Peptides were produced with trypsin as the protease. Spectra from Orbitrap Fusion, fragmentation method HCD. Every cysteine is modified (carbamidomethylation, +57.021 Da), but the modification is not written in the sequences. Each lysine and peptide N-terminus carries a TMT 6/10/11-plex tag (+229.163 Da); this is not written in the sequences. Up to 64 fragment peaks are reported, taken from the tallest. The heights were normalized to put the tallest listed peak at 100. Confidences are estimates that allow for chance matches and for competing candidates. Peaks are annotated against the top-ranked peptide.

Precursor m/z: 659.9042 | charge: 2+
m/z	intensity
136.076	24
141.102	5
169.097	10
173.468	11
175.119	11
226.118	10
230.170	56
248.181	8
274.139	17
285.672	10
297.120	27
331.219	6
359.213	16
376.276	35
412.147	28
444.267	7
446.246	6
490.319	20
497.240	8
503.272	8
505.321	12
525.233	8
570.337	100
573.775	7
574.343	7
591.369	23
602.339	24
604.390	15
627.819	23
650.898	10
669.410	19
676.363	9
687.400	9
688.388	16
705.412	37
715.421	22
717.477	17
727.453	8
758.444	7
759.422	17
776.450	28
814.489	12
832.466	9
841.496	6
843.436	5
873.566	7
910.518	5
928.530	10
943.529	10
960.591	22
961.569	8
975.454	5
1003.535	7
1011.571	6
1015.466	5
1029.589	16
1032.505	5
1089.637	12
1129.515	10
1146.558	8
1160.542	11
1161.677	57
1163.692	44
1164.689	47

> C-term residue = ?
Lysine (K).

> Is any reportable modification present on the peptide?
No, nothing to report.

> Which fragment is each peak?
376.276 y1+, 505.321 y2+, 604.390 y3+, 717.477 y4+, 873.566 y6+, 960.591 y7+, 359.213 b1+, 446.246 b2+, 503.272 b3+, 602.339 b4+, 715.421 b5+, 814.489 b6+, 943.529 b7+, 331.219 a1+, 574.343 a4+, 650.898 prec-H2O++, 230.170 whole tag

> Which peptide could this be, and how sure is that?
ESGVIVEK
Certainty: 99%